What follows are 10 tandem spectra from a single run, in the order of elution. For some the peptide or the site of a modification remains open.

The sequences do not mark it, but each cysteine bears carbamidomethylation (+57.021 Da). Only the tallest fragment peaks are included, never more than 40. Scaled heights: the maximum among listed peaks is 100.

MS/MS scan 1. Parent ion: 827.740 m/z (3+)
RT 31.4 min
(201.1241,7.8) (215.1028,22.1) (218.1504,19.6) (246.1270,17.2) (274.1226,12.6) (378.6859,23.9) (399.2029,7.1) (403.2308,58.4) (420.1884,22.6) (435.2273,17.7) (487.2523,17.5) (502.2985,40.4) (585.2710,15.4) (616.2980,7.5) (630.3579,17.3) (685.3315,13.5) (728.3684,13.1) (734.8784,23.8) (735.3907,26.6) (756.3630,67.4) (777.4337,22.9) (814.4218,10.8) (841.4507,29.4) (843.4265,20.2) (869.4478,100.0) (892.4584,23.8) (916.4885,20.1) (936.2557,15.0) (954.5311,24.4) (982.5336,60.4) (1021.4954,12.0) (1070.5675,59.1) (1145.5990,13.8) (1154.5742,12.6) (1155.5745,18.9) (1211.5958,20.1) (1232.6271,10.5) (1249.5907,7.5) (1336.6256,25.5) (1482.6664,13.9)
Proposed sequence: TSRPENAIIYSNNEDFQVGQAK (99%)
Molecular formula: C106H165N31O38; Protein's organism: Mus musculus; Neutral mass: 2480.198 Da
Annotation:
869.4478  b8
756.3630  b7
982.5336  b9
403.2308  y4
502.2985  y5
841.4507  a8
1336.6256  y12
378.6859  b7^2
892.4584  y8
777.4337  y7
218.1504  y2
435.2273  b8^2
630.3579  y6
1482.6664  y13-NH3
1145.5990  b10
685.3315  b6
728.3684  a7
1021.4954  y9
1232.6271  b11
201.1241  y2-NH3
1249.5907  y11

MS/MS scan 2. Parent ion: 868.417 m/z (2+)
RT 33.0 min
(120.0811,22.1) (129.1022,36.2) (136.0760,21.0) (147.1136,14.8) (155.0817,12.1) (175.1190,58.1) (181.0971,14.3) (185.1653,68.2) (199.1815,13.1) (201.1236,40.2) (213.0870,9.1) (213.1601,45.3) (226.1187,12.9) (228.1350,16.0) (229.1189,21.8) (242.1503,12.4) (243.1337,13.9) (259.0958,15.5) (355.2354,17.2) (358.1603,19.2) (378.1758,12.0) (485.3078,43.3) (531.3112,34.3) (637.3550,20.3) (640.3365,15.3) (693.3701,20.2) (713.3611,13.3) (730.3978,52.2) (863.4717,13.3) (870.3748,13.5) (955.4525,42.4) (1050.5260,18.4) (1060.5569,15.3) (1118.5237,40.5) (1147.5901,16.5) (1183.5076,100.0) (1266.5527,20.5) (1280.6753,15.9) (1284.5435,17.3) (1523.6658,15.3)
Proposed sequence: VIEEFYNQTWNHR (90%)
Molecular formula: C79H110N22O23; Protein's organism: Mus musculus; Neutral mass: 1734.819 Da
Annotation:
185.1653  a2
175.1190  y1
213.1601  b2
955.4525  y7
1118.5237  y8
120.0811  imm F
136.0760  imm Y
1523.6658  y11
713.3611  y5

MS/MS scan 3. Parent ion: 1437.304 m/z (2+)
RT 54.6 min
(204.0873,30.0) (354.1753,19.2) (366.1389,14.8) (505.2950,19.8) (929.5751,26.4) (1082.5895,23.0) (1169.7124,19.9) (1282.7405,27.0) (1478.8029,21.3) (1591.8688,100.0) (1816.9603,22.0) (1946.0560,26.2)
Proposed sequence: VLVQVREEEPEAVLPGAQPTLISAISK (60%)
Neutral mass: 2872.593 Da
Annotation:
1591.8688  b14
1282.7405  y13
929.5751  y9
1082.5895  b9
1816.9603  b17
1478.8029  b13
505.2950  y5
354.1753  internal PGAQ

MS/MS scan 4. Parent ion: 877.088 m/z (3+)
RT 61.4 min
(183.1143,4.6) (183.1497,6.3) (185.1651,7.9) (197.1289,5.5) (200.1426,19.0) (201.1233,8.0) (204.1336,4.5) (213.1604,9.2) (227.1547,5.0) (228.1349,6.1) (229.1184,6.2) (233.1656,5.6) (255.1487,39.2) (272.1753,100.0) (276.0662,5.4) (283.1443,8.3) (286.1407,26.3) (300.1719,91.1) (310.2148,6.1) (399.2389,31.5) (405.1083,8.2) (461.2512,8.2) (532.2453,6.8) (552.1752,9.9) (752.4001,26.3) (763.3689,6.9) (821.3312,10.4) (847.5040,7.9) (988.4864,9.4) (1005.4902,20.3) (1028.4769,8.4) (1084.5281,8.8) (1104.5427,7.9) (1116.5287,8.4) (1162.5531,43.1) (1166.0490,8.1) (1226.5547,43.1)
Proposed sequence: WLVLFCDEINLPDM[+15.9949]DKYGTQR (90%)
Molecular formula: C117H177N29O36S2; Protein's organism: Mus musculus; Neutral mass: 2628.242 Da
Annotation:
272.1753  a2
300.1719  b2
1226.5547  y10
1162.5531  y10-CH4SO
399.2389  b3
752.4001  y6
552.1752  internal FCDE
213.1604  internal LV
405.1083  internal CDE
461.2512  y4
185.1651  internal LV-CO
228.1349  internal IN
276.0662  internal CD

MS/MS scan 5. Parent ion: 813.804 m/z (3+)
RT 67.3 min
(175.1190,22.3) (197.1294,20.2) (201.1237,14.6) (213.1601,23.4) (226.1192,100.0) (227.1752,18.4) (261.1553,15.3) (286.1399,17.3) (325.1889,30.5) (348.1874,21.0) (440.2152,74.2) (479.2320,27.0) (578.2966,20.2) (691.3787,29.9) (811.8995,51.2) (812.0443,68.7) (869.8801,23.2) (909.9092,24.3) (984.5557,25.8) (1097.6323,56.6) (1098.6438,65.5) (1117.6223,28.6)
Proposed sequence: ILVTHGISYLPQVDVIIVMSGGK (90%)
Molecular formula: C112H187N27O31S; Protein's organism: Mus musculus; Neutral mass: 2438.390 Da
Annotation:
440.2152  internal PQVD
1098.6438  b10 iso1
1097.6323  b10
325.1889  internal PQV
691.3787  y7
1117.6223  y11
479.2320  y5
984.5557  b9
348.1874  y4
578.2966  y6
227.1752  b2
261.1553  y3

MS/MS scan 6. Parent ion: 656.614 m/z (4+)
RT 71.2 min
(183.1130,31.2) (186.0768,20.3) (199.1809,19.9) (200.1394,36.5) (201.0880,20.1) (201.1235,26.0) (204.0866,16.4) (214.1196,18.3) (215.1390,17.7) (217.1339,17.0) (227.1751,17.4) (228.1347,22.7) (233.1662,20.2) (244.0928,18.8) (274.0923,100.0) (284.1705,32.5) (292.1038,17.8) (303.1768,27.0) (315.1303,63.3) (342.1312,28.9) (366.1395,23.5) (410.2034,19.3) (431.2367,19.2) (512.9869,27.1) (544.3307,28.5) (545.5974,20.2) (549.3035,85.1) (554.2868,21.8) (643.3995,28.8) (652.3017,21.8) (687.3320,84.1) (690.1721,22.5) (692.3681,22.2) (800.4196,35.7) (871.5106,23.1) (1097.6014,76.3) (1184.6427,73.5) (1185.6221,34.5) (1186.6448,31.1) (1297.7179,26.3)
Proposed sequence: LTGSDVNLVAENLLSPEDIVLFHK (90%)
Molecular formula: C118H191N29O38; Protein's organism: Mus musculus; Neutral mass: 2622.427 Da
Annotation:
549.3035  y9^2
687.3320  b7
1097.6014  y9
1184.6427  y10
315.1303  internal AEN
200.1394  internal NL-CO
800.4196  b8
284.1705  y2
183.1130  internal LS-H2O
342.1312  internal PED
643.3995  y5
544.3307  y4
1297.7179  y11
201.1235  internal LS
871.5106  y7
228.1347  internal NL
554.2868  internal PEDIV
201.0880  internal AE
199.1809  internal LL-CO
431.2367  y3
244.0928  internal EN
214.1196  internal VN
215.1390  b2
227.1751  internal LL

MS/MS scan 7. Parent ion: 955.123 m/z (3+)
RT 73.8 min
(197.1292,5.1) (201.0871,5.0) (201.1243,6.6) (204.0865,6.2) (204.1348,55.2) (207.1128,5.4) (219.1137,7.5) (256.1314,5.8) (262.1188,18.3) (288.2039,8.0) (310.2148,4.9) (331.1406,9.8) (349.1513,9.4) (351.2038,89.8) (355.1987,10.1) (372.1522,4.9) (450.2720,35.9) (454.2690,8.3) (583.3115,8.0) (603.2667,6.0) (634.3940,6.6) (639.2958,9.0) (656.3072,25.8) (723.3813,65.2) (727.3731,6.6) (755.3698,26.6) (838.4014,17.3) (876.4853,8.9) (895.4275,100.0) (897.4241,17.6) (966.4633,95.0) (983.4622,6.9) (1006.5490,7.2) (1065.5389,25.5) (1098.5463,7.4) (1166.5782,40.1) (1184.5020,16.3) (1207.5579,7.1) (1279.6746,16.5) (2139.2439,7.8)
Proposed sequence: FNSFAEGTFTVFAEM[+15.9949]YENQALVFGK (90%)
Molecular formula: C133H187N29O40S; Protein's organism: Mus musculus; Neutral mass: 2862.347 Da
Annotation:
351.2038  y3
204.1348  y2
450.2720  y4
262.1188  b2
331.1406  b3-H2O
349.1513  b3
634.3940  y6
372.1522  internal ENQ

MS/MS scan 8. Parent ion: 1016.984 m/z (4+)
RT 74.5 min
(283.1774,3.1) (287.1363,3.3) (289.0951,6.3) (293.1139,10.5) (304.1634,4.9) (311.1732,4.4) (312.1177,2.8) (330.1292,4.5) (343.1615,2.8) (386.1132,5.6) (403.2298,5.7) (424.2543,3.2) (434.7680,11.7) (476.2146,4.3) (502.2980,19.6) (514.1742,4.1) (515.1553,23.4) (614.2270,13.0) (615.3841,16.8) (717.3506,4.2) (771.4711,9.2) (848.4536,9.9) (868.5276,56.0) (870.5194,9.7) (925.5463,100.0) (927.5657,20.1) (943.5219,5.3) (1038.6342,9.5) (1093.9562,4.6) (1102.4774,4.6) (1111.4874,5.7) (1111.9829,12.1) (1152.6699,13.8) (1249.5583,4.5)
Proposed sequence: QCNEVESGYYFTTLDHYIYEAEEANLGPGVIVVER (90%)
Molecular formula: C181H266N44O61S; Protein's organism: Mus musculus; Neutral mass: 4063.907 Da
Annotation:
925.5463  y9
868.5276  y8
515.1553  b4-NH3
502.2980  y4
615.3841  y5
1152.6699  y11
614.2270  b5-NH3
434.7680  y8^2
293.1139  internal YE
1038.6342  y10
771.4711  y7
289.0951  b2
403.2298  y3
386.1132  b3-NH3
304.1634  y2
1102.4774  b18-NH3^2
330.1292  internal EAE
311.1732  internal GPGV
514.1742  b4-H2O
287.1363  y2-NH3
343.1615  internal NEV
312.1177  internal EAE-H2O

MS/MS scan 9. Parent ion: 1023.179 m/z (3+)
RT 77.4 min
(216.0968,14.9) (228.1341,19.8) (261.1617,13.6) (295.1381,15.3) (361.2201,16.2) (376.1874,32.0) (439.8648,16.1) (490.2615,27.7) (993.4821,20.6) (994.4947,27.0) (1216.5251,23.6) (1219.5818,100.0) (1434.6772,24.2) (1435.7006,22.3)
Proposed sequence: FLDM[+15.9949]PQSPLFTLNLNTPESWMVESVR (90%)
Molecular formula: C138H211N33O42S2; Protein's organism: Mus musculus; Neutral mass: 3066.515 Da
Annotation:
1219.5818  y10
376.1874  b3
490.2615  y4
1434.6772  y12
993.4821  y8
228.1341  internal LN
361.2201  y3
216.0968  internal QS
261.1617  b2

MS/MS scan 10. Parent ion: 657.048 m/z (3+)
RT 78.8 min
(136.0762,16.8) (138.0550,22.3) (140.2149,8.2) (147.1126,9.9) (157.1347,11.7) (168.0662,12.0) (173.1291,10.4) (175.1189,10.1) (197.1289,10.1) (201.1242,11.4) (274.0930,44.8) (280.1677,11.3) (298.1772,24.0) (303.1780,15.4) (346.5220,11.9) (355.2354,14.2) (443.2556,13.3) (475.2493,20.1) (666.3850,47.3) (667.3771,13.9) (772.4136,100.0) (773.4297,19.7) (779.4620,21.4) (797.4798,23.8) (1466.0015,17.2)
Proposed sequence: QIIISEIISSLPSIVNDK (90%)
Molecular formula: C88H153N21O29; Protein's organism: Mus musculus; Neutral mass: 1968.122 Da
Annotation:
772.4136  y7
666.3850  b6-H2O
298.1772  internal SLP
797.4798  b7
779.4620  b7-H2O
475.2493  y4
355.2354  b3
667.3771  b6-NH3
443.2556  y8^2
201.1242  internal IS
280.1677  internal SLP-H2O
173.1291  internal IS-CO
147.1126  y1

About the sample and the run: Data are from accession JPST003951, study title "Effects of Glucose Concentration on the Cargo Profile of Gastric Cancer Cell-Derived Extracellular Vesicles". Species of origin: Mus musculus. Digestion protease: trypsin. Acquired on Q Exactive.